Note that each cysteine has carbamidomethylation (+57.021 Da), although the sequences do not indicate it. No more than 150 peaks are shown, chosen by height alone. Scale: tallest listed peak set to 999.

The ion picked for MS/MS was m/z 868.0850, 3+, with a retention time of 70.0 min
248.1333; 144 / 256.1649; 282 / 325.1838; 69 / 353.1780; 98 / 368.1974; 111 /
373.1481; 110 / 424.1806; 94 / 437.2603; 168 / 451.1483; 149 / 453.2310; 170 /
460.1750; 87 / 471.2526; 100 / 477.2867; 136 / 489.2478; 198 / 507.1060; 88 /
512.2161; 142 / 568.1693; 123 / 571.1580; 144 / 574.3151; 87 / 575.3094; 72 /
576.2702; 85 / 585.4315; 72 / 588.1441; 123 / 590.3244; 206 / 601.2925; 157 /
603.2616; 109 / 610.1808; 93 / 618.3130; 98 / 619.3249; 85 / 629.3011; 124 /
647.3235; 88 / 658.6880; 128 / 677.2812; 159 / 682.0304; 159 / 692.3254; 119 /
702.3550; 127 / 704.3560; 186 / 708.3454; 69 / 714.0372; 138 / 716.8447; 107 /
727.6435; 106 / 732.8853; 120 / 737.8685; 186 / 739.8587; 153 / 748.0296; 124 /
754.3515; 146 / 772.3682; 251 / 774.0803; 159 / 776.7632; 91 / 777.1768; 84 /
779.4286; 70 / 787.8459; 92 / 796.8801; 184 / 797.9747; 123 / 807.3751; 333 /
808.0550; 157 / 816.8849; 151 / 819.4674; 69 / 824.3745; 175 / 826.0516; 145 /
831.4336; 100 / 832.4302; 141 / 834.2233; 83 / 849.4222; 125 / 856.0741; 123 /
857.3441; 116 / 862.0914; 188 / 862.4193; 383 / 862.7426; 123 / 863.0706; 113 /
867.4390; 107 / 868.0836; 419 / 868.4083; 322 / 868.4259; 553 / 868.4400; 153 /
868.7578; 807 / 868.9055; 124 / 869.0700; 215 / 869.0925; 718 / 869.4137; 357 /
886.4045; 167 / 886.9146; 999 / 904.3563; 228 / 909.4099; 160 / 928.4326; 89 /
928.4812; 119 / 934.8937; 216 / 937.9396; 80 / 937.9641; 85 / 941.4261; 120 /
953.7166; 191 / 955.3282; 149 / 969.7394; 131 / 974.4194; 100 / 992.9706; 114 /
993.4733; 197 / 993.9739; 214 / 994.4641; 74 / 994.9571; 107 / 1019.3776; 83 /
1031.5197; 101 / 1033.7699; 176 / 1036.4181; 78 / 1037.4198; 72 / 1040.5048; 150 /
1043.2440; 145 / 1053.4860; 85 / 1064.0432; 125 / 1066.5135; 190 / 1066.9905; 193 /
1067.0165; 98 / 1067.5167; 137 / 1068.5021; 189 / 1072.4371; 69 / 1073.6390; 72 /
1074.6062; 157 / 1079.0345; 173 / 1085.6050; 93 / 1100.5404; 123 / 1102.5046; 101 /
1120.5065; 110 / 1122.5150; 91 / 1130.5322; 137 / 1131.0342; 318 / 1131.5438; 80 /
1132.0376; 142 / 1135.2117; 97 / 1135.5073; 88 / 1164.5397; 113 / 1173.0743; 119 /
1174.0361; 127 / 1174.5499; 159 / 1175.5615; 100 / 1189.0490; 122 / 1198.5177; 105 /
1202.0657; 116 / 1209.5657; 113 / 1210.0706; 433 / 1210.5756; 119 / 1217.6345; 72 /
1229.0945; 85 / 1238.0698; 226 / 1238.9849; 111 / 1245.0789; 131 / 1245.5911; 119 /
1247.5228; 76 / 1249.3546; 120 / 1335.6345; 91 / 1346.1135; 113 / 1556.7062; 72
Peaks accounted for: 574.3151 [y5], 1120.5065 [y10], 772.3682 [y13²⁺ +LYF], 886.4045 [y15²⁺ +PM], 992.9706 [y17²⁺ +NV], 1066.5135 [y18²⁺ +F], 1130.5322 [y19²⁺ +Q], 1174.0361 [y20²⁺ +S], 1209.5657 [y21²⁺ +A], 1245.0789 [y22²⁺ +A], 256.1649 [b3 +IAA], 471.2526 [b5 +SQ], 618.3130 [b6 +F], 831.4336 [b8 +NV], 928.4812 [b9 +P], 1102.5046 [y10-H2O], 325.1838 [b4-H2O], 601.2925 [b6-NH3], 590.3244 [a6], 862.0914 [precursor-H2O³⁺], 862.4193 [precursor-NH3³⁺], 868.0836 [precursor³⁺], 868.4259 [precursor³⁺ isotope], 868.7578 [precursor³⁺ 2nd isotope], 869.0925 [precursor³⁺ 3rd isotope], 993.4733 [y17²⁺ isotope], 993.9739 [y17²⁺ 2nd isotope], 1067.0165 [y18²⁺ isotope], 1067.5167 [y18²⁺ 2nd isotope], 1131.0342 [y19²⁺ isotope], 1131.5438 [y19²⁺ 2nd isotope], 1132.0376 [y19²⁺ 3rd isotope], 1245.5911 [y22²⁺ isotope]
Matches:
1) IAASQFNVPMLYFMGDKDGQLEK (prob. 0.90)
Modified residues: none; Chemical formula: C117H180N28O35S2; Error: -10.6 ppm; Cleavages seen: 11 of 22; Observed mass: 2601.233 Da; Order not fixed by the main ion series: N7-V8, L11-F13, M14-D18, G19-K23

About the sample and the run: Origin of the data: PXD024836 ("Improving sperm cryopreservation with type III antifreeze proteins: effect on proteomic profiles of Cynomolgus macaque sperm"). Recorded for this sample: organism: Macaca fascicularis; material: sperm. Protease: trypsin. Instrument = timsTOF Pro.